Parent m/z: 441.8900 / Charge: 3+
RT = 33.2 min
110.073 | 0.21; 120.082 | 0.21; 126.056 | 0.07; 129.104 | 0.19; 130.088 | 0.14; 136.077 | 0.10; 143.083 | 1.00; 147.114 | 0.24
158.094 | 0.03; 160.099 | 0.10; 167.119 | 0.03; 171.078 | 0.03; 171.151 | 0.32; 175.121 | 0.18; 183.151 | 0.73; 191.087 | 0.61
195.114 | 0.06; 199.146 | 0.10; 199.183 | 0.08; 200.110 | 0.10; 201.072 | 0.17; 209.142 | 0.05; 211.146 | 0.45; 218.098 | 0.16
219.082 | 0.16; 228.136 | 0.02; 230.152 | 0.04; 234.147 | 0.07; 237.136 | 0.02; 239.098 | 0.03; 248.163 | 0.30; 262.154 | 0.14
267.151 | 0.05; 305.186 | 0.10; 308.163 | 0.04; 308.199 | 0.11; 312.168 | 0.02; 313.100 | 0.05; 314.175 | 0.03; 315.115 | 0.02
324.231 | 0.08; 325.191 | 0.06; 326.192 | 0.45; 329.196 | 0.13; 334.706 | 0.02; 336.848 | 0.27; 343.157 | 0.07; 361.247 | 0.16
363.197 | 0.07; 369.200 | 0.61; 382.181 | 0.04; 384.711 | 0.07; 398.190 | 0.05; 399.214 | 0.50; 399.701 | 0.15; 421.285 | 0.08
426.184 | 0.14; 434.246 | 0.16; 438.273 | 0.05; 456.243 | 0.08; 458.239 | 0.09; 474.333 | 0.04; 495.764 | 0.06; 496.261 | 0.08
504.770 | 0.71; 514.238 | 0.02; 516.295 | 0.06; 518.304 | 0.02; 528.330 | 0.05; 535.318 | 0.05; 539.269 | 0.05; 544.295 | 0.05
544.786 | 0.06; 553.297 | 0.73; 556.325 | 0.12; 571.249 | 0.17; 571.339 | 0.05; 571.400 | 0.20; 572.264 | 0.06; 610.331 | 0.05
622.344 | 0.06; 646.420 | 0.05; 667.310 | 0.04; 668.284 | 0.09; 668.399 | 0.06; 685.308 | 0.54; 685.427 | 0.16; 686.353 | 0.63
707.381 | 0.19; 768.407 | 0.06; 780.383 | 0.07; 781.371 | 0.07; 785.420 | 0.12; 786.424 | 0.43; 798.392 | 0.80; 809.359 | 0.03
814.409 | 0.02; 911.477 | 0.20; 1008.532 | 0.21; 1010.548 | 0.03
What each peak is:
y1 +R 175.121
y2 +S 262.154
y3 +H 399.214
y3^2 200.110
y4 +D 514.238
y6 +NG 685.308
y6^2 343.157
y7 +I 798.392
y7^2 399.701
y8 +I 911.477
y8^2 456.243
y9 +P 1008.532
y9^2 504.770
y9^3 336.848
y10^2 +P 553.297
y10^3 369.200
b2 +SM 219.082
y1-NH3 158.094
y6-NH3 668.284
y7-H2O 780.383
y7-NH3 781.371
y9-H2O^2 495.764
y9-NH3^2 496.261
y10-H2O^2 544.295
y10-NH3^2 544.786
b2-H2O 201.072
a2 191.087
int. PPI 308.199
int. PII 324.231
int. PPII 421.285
int. PIIN 438.273
Imm-H 110.073
Proposed sequence: SMPPIINGDHSR (0.99)
Mods: none
Molecular formula: C55H90N18O18S
Calculated monoisotopic mass: 1322.6401 Da
Error: +6.1 ppm
Matched intensity: 44%
Bonds covered: 9 of 11
From protein: Phenylalanine--tRNA ligase beta subunit (FARSB, Q9NSD9)
Species: Homo sapiens
Precursor neutral mass: 1322.648 Da
Order not shown by the fragments: S1-M2, N7-G8

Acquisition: Species sampled: Homo sapiens. The fragments were produced by HCD.